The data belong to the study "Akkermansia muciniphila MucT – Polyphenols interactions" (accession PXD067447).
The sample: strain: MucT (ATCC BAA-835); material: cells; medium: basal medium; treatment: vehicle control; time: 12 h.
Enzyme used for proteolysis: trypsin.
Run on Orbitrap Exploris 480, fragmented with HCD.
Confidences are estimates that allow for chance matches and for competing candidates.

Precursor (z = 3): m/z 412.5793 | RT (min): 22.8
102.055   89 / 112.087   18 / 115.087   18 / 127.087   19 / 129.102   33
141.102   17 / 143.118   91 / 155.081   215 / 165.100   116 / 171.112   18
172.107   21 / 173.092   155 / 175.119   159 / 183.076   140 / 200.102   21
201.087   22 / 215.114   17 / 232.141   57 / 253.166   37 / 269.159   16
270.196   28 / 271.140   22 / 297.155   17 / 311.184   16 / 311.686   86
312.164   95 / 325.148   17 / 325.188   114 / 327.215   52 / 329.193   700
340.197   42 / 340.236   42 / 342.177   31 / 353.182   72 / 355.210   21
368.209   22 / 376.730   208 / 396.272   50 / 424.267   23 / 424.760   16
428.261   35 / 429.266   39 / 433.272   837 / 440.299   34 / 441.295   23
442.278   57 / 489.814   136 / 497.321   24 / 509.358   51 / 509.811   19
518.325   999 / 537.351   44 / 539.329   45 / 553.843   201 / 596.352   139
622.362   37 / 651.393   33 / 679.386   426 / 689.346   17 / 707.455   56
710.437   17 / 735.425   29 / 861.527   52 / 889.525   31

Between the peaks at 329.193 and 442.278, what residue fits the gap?
The gap amounts to 113.085; the matching residue is leucine or isoleucine (L/I) at residue mass 113.084.

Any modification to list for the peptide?
None to report.

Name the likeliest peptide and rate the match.
- EAGLLRGPLPGR (0.99)

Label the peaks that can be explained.
102.055 is a1+, 112.087 is immonium R-NH3, 127.087 is internal-GP-CO, 143.118 is internal-GL-CO, 155.081 is internal-GP, 165.100 is y3++, 171.112 is internal-GL, 173.092 is a2+, 175.119 is y1+, 183.076 is b2-H2O+, 201.087 is b2+, 215.114 is y2-NH3+, 232.141 is y2+, 311.184 is y3-H2O+, 311.686 is b6-H2O++, 312.164 is y3-NH3+, 327.215 is internal-LRG, 329.193 is y3+, 340.197 is b7-H2O++, 353.182 is b4-H2O+, 376.730 is y7++, 424.267 is y4-H2O+, 424.760 is y8-NH3++, 433.272 is y8++, 440.299 is internal-GLLR, 442.278 is y4+, 489.814 is y9++, 509.811 is y10-NH3++, 518.325 is y10++, 539.329 is y5+, 553.843 is y11++, 596.352 is y6+, 622.362 is b6-H2O+, 679.386 is b7-H2O+, 735.425 is y7-NH3+, 889.525 is b9-H2O+

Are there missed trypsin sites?
The missed-cleavage count is 1, with no cut after R6.